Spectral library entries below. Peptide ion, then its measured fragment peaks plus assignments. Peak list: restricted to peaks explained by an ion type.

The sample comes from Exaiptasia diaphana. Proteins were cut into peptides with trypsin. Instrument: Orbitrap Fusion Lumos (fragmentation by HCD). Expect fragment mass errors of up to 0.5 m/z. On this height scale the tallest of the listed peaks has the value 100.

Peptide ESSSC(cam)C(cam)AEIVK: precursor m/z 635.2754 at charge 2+
129.2 100 y1-H2O
147.1 46 y1
199.1 25 b2-H2O
246.3 22 y2
359.3 18 y3
440.5 23 y7 2+
488.4 25 y4
559.4 30 y5
626.6 18 precursor-H2O 2+
719.5 41 y6
720.4 23 y6 M+1
879.4 39 y7
880.4 20 y7 M+1
966.5 28 y8
1053.5 28 y9
Chance of being right: 99%

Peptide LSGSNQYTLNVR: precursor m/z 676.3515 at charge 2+
136.0 87 imm(Y)
173.1 37 a2
175.2 64 y1
240.2 41 b3-H2O
258.2 41 b3
327.2 42 b4-H2O
501.4 38 y4
602.5 69 y5
765.5 100 y6
766.5 38 y6 M+1
893.6 43 y7
990.5 38 y8-NH3
Chance of being right: 99%